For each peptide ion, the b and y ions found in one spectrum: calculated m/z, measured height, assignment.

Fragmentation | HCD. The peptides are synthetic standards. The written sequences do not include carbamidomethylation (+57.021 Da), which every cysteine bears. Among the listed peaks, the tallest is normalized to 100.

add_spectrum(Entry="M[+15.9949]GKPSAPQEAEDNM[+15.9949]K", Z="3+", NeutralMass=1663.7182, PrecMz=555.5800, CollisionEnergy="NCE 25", mz_array=[147.113, 205.064, 294.148, 294.644, 326.634, 333.159, 343.171, 362.153, 407.200, 408.191, 426.674, 430.212, 471.721, 507.240, 517.244, 523.218, 539.229, 571.761, 588.281, 629.274, 652.261, 666.790, 685.334, 723.298, 759.349, 759.814, 813.392, 852.340, 942.435, 980.399, 1077.452], intensity_array=[1, 2, 2, 2, 1, 6, 19, 8, 47, 10, 3, 1, 53, 24, 3, 18, 95, 3, 100, 2, 42, 6, 4, 61, 2, 3, 15, 53, 5, 8, 2], assignment=["y1", "b2", "y2", "b6^2+", "y5^2+", "b3", "b7^2+", "y6^2+", "b8^2+", "y3", "y7^2+", "b4", "b9^2+", "b10^2+", "b5", "y4", "y9^2+", "b11^2+", "b6", "b12^2+", "y5", "y12^2+", "b7", "y6", "y14^2+", "b14^2+", "b8", "y7", "b9", "y8", "y9"])

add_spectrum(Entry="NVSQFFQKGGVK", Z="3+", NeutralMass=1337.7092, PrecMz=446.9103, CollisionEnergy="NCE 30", mz_array=[147.113, 214.119, 244.663, 246.181, 360.224, 382.227, 455.761, 488.319, 563.306, 612.840, 616.378, 763.446, 910.515], intensity_array=[74, 33, 6, 6, 32, 11, 32, 25, 100, 22, 27, 67, 81], assignment=["y1", "b2", "y5^2+", "y2", "y4", "y7^2+", "y8^2+", "y5", "y10^2+", "y11^2+", "y6", "y7", "y8"])

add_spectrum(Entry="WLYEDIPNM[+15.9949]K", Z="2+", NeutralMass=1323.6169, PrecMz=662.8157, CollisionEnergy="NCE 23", mz_array=[147.113, 294.148, 300.171, 408.191, 463.234, 505.244, 513.234, 569.776, 592.277, 618.328, 707.304, 733.355, 820.388, 862.398, 1025.461, 1138.545, 1178.519], intensity_array=[2, 1, 50, 3, 9, 61, 8, 1, 5, 12, 8, 15, 13, 24, 100, 11, 1], assignment=["y1", "y2", "b2", "y3", "b3", "y4", "y8^2+", "y9^2+", "b4", "y5", "b5", "y6", "b6", "y7", "y8", "y9", "b9"])

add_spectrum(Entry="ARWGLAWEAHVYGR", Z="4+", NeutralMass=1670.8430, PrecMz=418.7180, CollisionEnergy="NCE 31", mz_array=[175.119, 228.146, 232.140, 236.127, 247.640, 292.669, 316.169, 339.835, 351.688, 395.204, 414.225, 416.209, 420.216, 471.246, 494.272, 509.249, 544.767, 584.330, 631.331, 655.367, 702.368, 749.373, 831.411], intensity_array=[16, 13, 17, 4, 1, 3, 45, 1, 32, 66, 6, 35, 1, 100, 67, 51, 27, 65, 40, 28, 45, 1, 36], assignment=["y1", "b2", "y2", "b4^2+", "y4^2+", "b5^2+", "y5^2+", "y8^3+", "y6^2+", "y3", "b3", "y7^2+", "y11^3+", "b4", "y4", "y8^2+", "y9^2+", "b5", "y5", "b6", "y6", "b13^2+", "y7"])

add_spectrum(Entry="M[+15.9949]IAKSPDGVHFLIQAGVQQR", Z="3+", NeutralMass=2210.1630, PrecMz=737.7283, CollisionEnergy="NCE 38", mz_array=[175.119, 261.127, 526.763, 587.326, 658.363, 784.421, 786.422, 899.506, 915.460, 1012.590, 1159.658, 1296.717], intensity_array=[100, 40, 27, 18, 26, 9, 36, 35, 19, 39, 18, 15], assignment=["y1", "b2", "b10^2+", "y5", "y6", "y14^2+", "y7", "y8", "b9", "y9", "y10", "y11"])

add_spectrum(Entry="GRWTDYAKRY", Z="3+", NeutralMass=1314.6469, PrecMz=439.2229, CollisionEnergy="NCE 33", mz_array=[182.081, 214.130, 269.161, 338.182, 350.692, 400.209, 466.277, 501.257, 537.314, 616.284, 700.378, 779.347, 815.405], intensity_array=[34, 11, 10, 9, 29, 6, 44, 13, 65, 100, 22, 14, 6], assignment=["y1", "b2", "y4^2+", "y2", "y5^2+", "b3", "y3", "b4", "y4", "b5", "y5", "b6", "y6"])

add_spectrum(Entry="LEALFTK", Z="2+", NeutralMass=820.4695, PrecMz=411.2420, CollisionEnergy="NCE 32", mz_array=[147.113, 243.134, 248.160, 314.171, 395.229, 508.313, 579.350, 708.393], intensity_array=[37, 49, 59, 31, 66, 18, 100, 71], assignment=["y1", "b2", "y2", "b3", "y3", "y4", "y5", "y6"])

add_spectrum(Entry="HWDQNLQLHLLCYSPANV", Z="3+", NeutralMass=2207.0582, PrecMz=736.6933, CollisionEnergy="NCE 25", mz_array=[118.086, 232.129, 284.119, 324.146, 400.219, 439.172, 487.251, 586.783, 587.290, 643.325, 643.832, 681.274, 699.867, 779.883, 861.414, 904.930, 922.417, 923.429, 953.457, 988.975, 1035.501, 1045.997, 1173.572, 1285.644, 1398.728], intensity_array=[4, 33, 20, 9, 39, 4, 6, 12, 7, 11, 10, 3, 19, 32, 37, 100, 4, 3, 4, 53, 6, 20, 3, 2, 3], assignment=["y1", "y2", "b4^2+", "b2", "y4", "b3", "y5", "b9^2+", "y10^2+", "b10^2+", "y11^2+", "b5", "b11^2+", "b12^2+", "b13^2+", "b14^2+", "b7", "y8", "b15^2+", "b16^2+", "b8", "b17^2+", "y10", "b10", "b11"])

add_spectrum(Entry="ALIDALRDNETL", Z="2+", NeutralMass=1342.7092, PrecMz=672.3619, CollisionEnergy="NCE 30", mz_array=[132.102, 185.128, 233.150, 298.213, 413.239, 484.277, 556.291, 747.363, 753.462, 860.447, 931.484, 982.532, 1046.511, 1111.574, 1159.595, 1212.622], intensity_array=[32, 80, 53, 12, 7, 7, 12, 26, 6, 28, 41, 11, 100, 56, 61, 10], assignment=["y1", "b2", "y2", "b3", "b4", "b5", "b10^2+", "y6", "b7", "y7", "y8", "b9", "y9", "b10", "y10", "b11"])

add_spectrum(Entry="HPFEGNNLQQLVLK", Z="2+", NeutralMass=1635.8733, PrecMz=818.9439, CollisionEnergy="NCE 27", mz_array=[147.113, 235.119, 260.197, 359.265, 382.187, 398.672, 455.214, 472.349, 511.230, 519.244, 583.273, 600.408, 639.815, 682.294, 689.349, 701.888, 728.466, 745.891, 750.414, 796.337, 841.551, 909.421, 955.594, 1037.480, 1126.658, 1165.538, 1255.700, 1278.623, 1377.691, 1402.769, 1490.775, 1499.822], intensity_array=[13, 92, 30, 14, 3, 1, 6, 7, 4, 11, 28, 7, 20, 1, 6, 3, 5, 2, 100, 4, 2, 9, 4, 8, 12, 9, 18, 9, 13, 60, 5, 13], assignment=["y1", "b2", "y2", "y3", "b3", "b7^2+", "b8^2+", "y4", "b4", "b9^2+", "b10^2+", "y5", "b11^2+", "b6", "b12^2+", "y12^2+", "y6", "b13^2+", "y13^2+", "b7", "y7", "b8", "y8", "b9", "y10", "b10", "y11", "b11", "b12", "y12", "b13", "y13"])

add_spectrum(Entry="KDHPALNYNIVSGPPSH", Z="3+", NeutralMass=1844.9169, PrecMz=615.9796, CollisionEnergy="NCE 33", mz_array=[156.077, 219.111, 243.109, 244.129, 331.685, 340.162, 381.188, 388.706, 437.214, 470.238, 494.236, 527.259, 549.278, 581.268, 583.801, 680.336, 776.405, 793.420, 939.468, 1053.511, 1166.595], intensity_array=[100, 3, 9, 3, 2, 15, 11, 5, 39, 9, 21, 21, 3, 51, 8, 29, 8, 6, 6, 15, 4], assignment=["y1", "y4^2+", "y2", "b2", "b6^2+", "y3", "b3", "b7^2+", "y4", "b8^2+", "y5", "b9^2+", "b5", "y6", "b10^2+", "y7", "b7", "y8", "b8", "b9", "b10"])

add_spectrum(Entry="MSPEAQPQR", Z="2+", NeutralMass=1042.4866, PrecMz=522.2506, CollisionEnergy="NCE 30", mz_array=[175.119, 219.080, 303.178, 400.230, 413.214, 445.175, 456.730, 516.212, 528.289, 599.326, 644.271, 728.369, 825.421, 912.453], intensity_array=[2, 7, 1, 15, 100, 1, 6, 1, 5, 20, 1, 10, 23, 4], assignment=["y1", "b2", "y2", "y3", "y7^2+", "b4", "y8^2+", "b5", "y4", "y5", "b6", "y6", "y7", "y8"])